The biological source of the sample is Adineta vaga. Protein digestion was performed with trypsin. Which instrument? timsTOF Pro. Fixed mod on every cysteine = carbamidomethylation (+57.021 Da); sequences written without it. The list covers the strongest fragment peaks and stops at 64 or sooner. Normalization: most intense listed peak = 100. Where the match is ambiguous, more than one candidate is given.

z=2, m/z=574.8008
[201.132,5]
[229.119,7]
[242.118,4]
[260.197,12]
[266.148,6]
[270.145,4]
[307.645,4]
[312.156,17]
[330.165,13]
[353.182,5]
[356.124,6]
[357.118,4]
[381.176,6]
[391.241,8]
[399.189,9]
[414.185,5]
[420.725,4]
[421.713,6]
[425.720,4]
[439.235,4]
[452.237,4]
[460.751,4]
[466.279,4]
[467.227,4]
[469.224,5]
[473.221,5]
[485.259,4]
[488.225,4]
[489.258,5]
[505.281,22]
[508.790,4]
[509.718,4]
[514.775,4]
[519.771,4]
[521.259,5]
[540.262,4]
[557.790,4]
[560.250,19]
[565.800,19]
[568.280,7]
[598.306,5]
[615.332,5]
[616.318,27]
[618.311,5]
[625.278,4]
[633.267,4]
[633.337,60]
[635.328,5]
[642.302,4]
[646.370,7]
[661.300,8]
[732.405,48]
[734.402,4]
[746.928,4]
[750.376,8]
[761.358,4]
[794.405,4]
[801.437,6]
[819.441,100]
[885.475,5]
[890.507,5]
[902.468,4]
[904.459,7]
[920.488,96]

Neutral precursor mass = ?
1147.587 Da = 2 × (m/z − 1.00728).

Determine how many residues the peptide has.
Length: 10 residues.

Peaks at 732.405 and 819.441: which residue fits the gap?
Here the gap is 87.036, a match for serine (S) with its residue mass of 87.032.

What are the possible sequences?
1. DLTSVQNMLK (confidence 0.99)

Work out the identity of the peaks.
260.197 (y2) | 391.241 (y3) | 505.281 (y4) | 633.337 (y5) | 732.405 (y6) | 819.441 (y7) | 920.488 (y8) | 460.751 (y8(2+)) | 229.119 (b2) | 330.165 (b3) | 616.318 (y5-17) | 801.437 (y7-18) | 902.468 (y8-18) | 452.237 (y8-17(2+)) | 312.156 (b3-18) | 399.189 (b4-18) | 565.800 (p-18(2+)) | 473.221 (VQNM internal)